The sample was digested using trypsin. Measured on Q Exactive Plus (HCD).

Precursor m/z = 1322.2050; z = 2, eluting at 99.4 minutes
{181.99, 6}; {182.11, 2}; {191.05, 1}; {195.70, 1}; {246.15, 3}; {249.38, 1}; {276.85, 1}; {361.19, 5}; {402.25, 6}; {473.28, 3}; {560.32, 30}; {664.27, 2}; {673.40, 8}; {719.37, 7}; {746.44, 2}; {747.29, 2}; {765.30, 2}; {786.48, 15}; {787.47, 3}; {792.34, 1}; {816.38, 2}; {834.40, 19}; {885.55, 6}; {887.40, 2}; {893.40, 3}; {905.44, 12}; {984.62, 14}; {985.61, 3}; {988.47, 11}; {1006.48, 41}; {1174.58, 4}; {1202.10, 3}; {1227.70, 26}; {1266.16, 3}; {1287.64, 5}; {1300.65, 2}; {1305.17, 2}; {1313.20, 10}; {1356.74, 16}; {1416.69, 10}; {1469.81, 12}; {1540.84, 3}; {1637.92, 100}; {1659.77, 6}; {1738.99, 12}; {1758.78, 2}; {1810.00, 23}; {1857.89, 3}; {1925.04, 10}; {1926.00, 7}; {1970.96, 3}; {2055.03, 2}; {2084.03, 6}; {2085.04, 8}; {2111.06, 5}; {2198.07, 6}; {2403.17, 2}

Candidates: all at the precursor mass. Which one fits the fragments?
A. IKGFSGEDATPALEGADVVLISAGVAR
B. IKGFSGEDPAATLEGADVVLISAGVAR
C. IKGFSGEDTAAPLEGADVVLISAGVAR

Pick A, IKGFSGEDATPALEGADVVLISAGVAR.

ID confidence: firm
Identified fragments:
1637.92 → y17
1006.48 → b10
560.32 → y6
1227.70 → y13
1810.00 → y19
834.40 → b8
1356.74 → y14
786.48 → y8
984.62 → y10
1738.99 → y18
1469.81 → y15
905.44 → b9
988.47 → b10-H2O
1313.20 → precursor-H2O(2+)
1925.04 → y20
1416.69 → b14
673.40 → y7
719.37 → b7
1659.77 → b17
402.25 → y4
885.55 → y9
2111.06 → y22
1287.64 → b13
1174.58 → b12
246.15 → y2
1540.84 → y16
473.28 → y5
1857.89 → b19
816.38 → b8-H2O